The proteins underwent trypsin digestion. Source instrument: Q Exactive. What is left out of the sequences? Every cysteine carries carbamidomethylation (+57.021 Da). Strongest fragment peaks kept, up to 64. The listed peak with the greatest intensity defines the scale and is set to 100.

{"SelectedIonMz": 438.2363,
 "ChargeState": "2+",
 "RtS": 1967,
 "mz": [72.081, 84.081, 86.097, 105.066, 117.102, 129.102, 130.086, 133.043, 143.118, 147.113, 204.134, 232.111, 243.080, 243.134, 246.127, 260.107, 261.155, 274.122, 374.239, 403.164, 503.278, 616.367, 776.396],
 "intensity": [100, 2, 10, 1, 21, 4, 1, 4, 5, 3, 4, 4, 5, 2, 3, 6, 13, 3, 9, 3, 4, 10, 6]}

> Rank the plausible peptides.
VCLELGGK
Confidence: secure
Alternatives: none

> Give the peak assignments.
y(1) (147.11), y(2) (204.13), y(3) (261.16), y(4) (374.24), y(5) (503.28), y(6) (616.37), y(7) (776.40), b(2) (260.11), y(1)-H2O (129.10), y(1)-NH3 (130.09), a(2) (232.11), int(LE) (243.13), int(CL-CO) (246.13), int(CL) (274.12), int(CLE) (403.16), immonium V (72.08), immonium K-NH3 (84.08), immonium L/I (86.10), immonium C(cam) (133.04)

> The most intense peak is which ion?
m/z 72.081 represents immonium V, namely the immonium ion of valine.

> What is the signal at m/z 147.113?
m/z 147.113 is due to y(1), that is, the last residue (K), charge 1+.

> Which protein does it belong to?
Lactaldehyde dehydrogenase (aldA, P25553), residues 248 to 255.